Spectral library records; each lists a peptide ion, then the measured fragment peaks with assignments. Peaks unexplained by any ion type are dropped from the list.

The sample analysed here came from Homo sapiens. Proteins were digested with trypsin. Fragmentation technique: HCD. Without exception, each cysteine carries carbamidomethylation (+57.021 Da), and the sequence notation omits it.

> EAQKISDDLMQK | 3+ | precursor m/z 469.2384
129.103 100 y1-H2O+
130.087 22 y1-NH3+
147.113 28 y1+
173.093 8 a2+
183.077 21 b2-H2O+
257.162 32 y2-H2O+
258.145 47 y2-NH3+
275.173 20 y2+
311.136 30 b3-H2O+
318.094 11 internal-SDD
344.146 11 internal-DDL
406.214 54 y3+
439.230 15 b4-H2O+
519.299 26 y4+
552.317 35 b5-H2O+
594.315 11 y10-H2O++
634.326 27 y5+
639.349 9 b6-H2O+
749.354 15 y6+
836.380 23 y7+
869.400 14 b8-H2O+
P(correct): 0.99

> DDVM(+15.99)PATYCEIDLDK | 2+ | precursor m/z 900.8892
147.113 5 y1+
231.061 6 b2+
262.140 5 y2+
302.134 7 a3+
312.119 5 b3-H2O+
330.128 59 b3+
362.137 4 internal-DVM(+15.99)
375.222 8 y3+
459.158 16 b4-H2O+
477.165 21 b4+
490.245 4 y4+
662.806 5 y11++
722.277 4 internal-PATYCE
736.331 15 y12++
892.407 7 y7+
1055.473 8 y8+
1156.508 18 y9+
1227.568 6 y10+
1324.608 100 y11+
P(correct): 0.99